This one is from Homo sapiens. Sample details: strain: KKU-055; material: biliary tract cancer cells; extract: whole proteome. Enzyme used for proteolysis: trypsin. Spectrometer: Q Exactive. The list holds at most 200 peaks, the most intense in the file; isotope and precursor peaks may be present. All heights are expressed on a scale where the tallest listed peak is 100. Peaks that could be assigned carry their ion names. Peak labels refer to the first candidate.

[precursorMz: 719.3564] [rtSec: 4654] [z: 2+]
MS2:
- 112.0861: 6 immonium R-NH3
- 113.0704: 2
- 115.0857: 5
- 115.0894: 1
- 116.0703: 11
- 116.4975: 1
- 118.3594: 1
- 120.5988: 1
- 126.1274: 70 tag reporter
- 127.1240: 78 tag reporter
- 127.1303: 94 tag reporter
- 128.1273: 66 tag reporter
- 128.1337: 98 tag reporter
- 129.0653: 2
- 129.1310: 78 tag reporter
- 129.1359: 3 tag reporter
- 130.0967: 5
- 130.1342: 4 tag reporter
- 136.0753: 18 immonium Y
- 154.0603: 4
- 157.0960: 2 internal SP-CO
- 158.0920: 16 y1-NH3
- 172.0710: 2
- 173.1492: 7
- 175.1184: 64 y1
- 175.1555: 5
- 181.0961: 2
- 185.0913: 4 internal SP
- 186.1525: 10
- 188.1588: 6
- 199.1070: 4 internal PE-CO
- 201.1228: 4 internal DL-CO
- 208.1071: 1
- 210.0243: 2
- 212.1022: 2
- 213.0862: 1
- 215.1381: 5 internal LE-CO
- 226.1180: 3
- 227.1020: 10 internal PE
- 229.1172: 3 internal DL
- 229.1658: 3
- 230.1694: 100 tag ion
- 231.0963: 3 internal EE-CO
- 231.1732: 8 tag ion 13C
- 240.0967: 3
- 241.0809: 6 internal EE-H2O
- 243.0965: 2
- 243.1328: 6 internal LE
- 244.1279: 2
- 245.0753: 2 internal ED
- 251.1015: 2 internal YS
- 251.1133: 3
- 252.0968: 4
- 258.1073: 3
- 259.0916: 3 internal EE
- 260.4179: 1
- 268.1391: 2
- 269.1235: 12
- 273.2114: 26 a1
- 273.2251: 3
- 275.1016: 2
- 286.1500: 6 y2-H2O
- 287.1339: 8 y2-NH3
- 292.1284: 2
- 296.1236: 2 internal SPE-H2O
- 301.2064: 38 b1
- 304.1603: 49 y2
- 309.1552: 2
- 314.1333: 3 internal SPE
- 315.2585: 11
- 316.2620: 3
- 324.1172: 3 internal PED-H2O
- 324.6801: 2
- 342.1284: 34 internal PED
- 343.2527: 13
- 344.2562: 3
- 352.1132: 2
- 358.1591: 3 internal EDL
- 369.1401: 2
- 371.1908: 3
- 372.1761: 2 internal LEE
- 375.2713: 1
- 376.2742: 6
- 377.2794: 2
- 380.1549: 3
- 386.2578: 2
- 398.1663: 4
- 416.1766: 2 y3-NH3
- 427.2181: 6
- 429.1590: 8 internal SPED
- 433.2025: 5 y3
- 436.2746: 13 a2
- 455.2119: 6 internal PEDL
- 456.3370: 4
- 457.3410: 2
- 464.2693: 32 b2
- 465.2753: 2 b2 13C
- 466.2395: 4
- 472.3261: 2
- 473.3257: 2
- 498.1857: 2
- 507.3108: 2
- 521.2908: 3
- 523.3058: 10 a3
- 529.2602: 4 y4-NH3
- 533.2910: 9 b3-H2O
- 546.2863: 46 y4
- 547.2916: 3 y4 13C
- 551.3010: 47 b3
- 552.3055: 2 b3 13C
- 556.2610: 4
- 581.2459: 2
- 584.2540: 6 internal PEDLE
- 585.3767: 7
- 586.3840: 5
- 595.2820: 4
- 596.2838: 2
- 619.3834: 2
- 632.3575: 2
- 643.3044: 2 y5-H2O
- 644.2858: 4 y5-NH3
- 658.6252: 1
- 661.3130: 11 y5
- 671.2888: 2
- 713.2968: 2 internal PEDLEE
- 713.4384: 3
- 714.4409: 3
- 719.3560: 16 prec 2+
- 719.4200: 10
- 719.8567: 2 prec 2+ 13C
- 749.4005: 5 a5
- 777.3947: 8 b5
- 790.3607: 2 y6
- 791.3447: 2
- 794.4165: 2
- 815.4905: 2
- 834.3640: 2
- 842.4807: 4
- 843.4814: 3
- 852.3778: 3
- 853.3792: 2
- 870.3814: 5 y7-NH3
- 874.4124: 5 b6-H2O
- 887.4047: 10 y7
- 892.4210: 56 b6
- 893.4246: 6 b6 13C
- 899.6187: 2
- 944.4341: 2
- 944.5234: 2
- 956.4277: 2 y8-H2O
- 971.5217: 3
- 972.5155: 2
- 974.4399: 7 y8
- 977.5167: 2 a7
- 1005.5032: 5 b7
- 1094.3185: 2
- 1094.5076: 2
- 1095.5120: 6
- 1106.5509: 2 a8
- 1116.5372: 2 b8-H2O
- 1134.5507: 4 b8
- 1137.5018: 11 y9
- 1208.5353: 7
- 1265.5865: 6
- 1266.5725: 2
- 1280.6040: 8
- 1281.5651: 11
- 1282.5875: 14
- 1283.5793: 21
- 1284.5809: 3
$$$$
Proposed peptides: {"(tmt)-AYSPEDLEER": 0.99}
PTMs: a TMT 6/10/11-plex tag on the N-terminus; Elemental formula: C59[13C]4H97N14[15N]O23; Monoisotopic mass: 1436.6986 Da; Share of listed intensity explained: 78%; Bonds covered: 9 of 9; From protein: Gem-associated protein 6 (GEMIN6, Q8WXD5); Precursor neutral mass: 1436.698 Da; Residues whose order the peaks leave open: none